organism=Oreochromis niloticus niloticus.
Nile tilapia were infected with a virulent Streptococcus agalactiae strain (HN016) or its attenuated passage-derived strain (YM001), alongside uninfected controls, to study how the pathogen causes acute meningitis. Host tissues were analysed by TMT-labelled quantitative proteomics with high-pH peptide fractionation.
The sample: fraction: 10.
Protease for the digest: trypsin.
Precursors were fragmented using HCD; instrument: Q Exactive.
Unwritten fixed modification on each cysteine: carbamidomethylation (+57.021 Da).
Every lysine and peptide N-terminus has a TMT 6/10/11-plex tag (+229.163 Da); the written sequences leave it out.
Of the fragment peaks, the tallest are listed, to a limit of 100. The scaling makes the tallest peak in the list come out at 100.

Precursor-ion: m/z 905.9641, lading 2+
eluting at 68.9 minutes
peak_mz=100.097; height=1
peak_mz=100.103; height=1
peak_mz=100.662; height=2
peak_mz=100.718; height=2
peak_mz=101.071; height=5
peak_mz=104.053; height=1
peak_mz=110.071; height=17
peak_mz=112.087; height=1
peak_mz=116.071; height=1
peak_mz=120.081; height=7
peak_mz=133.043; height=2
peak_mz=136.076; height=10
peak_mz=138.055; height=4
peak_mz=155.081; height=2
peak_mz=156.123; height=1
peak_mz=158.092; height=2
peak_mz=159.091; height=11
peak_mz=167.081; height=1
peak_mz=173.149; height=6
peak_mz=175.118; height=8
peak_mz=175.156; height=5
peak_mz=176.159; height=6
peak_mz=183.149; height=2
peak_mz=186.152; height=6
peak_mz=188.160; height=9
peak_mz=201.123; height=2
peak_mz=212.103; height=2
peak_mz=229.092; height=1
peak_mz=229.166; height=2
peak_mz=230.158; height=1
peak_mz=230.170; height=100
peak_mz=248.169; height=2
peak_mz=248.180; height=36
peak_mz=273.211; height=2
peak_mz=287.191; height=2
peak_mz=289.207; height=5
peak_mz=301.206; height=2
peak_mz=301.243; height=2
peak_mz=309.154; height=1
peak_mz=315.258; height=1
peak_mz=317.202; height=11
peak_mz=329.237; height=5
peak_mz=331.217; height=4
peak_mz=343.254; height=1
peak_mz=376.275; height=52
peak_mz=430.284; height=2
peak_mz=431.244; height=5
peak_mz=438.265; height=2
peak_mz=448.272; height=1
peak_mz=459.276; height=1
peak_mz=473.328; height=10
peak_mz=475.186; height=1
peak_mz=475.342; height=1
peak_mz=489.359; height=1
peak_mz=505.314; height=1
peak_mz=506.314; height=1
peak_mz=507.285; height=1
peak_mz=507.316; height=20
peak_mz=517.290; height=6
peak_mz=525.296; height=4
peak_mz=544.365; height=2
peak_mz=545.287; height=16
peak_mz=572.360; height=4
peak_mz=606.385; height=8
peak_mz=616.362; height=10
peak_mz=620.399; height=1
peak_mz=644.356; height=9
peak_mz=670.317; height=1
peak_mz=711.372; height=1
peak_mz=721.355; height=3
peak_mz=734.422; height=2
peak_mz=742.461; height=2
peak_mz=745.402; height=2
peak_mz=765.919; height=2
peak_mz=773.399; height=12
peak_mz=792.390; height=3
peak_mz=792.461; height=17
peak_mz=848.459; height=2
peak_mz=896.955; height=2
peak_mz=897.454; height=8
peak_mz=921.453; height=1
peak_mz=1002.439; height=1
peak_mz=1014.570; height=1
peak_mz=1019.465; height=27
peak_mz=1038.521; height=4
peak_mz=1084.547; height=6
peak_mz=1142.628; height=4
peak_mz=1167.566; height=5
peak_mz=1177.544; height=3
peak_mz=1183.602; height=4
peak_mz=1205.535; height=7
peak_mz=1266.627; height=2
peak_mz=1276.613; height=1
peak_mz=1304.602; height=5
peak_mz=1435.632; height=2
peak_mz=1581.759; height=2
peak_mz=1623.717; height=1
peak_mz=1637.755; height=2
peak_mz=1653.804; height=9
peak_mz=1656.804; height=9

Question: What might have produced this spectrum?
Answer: SNNVEMDWVMK, confident

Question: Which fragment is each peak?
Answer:
* 376.275 = y1
* 507.316 = y2
* 606.385 = y3
* 792.461 = y4
* 1038.521 = y6
* 1167.566 = y7
* 1266.627 = y8
* 317.202 = b1
* 431.244 = b2
* 545.287 = b3
* 644.356 = b4
* 773.399 = b5
* 1019.465 = b7
* 1205.535 = b8
* 1304.602 = b9
* 1435.632 = b10
* 1002.439 = b7-17
* 289.207 = a1
* 517.290 = a3
* 616.362 = a4
* 745.402 = a5
* 1177.544 = a8
* 1276.613 = a9
* 896.955 = parent-18(2+)
* 897.454 = parent-17(2+)
* 475.186 = int VEMD
* 104.053 = imm(M)
* 159.091 = imm(W)
* 230.170 = cleaved tag

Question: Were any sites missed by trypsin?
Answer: Count: 0.

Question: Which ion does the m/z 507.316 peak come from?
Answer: m/z: 507.316 | Ion: y2 | Description: the last 2 residues (MK), charge 1+

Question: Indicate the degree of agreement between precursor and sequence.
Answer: Expected m/z 905.9652; deviation -1.3 ppm.

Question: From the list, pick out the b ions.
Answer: b1, b2, b3, b4, b5, b7, b8, b9 and b10.